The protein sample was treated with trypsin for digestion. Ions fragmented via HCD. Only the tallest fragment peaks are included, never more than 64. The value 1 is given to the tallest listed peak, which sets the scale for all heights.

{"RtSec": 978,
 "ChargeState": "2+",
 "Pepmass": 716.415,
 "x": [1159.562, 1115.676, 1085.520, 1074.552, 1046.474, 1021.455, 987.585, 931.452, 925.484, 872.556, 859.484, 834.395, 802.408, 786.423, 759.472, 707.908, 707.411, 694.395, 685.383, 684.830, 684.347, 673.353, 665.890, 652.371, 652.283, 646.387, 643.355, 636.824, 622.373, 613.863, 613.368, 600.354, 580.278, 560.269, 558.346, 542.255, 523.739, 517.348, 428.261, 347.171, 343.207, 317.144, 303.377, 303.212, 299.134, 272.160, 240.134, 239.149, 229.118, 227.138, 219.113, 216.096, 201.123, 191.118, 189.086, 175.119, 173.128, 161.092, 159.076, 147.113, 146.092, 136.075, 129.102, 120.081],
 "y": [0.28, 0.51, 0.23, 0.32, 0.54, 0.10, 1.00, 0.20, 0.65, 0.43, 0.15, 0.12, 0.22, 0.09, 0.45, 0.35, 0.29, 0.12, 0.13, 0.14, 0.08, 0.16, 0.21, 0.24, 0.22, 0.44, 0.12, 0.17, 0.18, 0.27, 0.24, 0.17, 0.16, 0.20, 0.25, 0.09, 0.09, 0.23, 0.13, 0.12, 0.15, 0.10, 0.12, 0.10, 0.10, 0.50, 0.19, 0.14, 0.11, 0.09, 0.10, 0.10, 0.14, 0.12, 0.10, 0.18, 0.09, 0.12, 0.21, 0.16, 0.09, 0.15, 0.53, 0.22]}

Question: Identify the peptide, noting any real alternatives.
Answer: {"TSQKDLIETIRK": "high"}

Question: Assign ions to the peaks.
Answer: y1-H2O (129.102) | y1 (147.113) | a2 (161.092) | b2 (189.086) | internal DL-CO (201.123) | internal SQ (216.096) | internal DL (229.118) | b3-H2O (299.134) | y2 (303.212) | b3 (317.144) | y7-NH3²⁺ (428.261) | y4 (517.348) | b5-H2O (542.255) | y9²⁺ (558.346) | b5 (560.269) | y10-H2O²⁺ (613.368) | y10-NH3²⁺ (613.863) | y10²⁺ (622.373) | b11²⁺ (643.355) | y5 (646.387) | y11²⁺ (665.890) | b6 (673.353) | p-H2O²⁺ (707.411) | p-NH3²⁺ (707.908) | y6 (759.472) | b7 (786.423) | y7 (872.556) | y8 (987.585) | y9 (1115.676)

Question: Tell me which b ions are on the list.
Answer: b2, b3, b5, b6, b7 and b11.

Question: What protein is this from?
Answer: ATP synthase subunit alpha (ATP5A1, A0A2B4T1C4), residues 517 to 528.